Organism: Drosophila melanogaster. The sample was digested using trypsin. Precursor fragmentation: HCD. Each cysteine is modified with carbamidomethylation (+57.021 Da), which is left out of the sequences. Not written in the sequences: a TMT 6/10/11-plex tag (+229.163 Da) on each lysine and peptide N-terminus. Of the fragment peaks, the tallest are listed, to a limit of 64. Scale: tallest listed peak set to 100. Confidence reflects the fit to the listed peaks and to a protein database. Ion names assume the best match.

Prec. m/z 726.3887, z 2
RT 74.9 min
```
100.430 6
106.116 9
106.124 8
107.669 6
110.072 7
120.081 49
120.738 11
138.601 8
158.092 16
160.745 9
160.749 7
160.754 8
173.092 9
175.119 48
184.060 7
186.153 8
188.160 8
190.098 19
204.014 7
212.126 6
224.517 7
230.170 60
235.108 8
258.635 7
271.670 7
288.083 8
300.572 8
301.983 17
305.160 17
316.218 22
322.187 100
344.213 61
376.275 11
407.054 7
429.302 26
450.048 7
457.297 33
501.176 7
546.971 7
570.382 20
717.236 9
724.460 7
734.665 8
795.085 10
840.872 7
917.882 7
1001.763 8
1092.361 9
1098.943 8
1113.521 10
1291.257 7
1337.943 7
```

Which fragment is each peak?
- 322.187: y(2)
- 344.213: b(1)
- 230.170: cleaved tag
- 120.081: imm F
- 175.119: y(1)
- 457.297: b(2)
- 429.302: a(2)
- 316.218: a(1)
- 570.382: b(3)
- 305.160: y(2)-NH3
- 158.092: y(1)-NH3
- 173.092: internal TA
- 288.083: internal GDD
- 724.460: b(5)-H2O

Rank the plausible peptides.
NLITATGDDFR 98%

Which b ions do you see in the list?
b1, b2 and b3.

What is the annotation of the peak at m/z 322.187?
Peak m/z 322.187 -> y(2): the last 2 residues (FR), charge 1+.

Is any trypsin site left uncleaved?
Missed cleavages: none.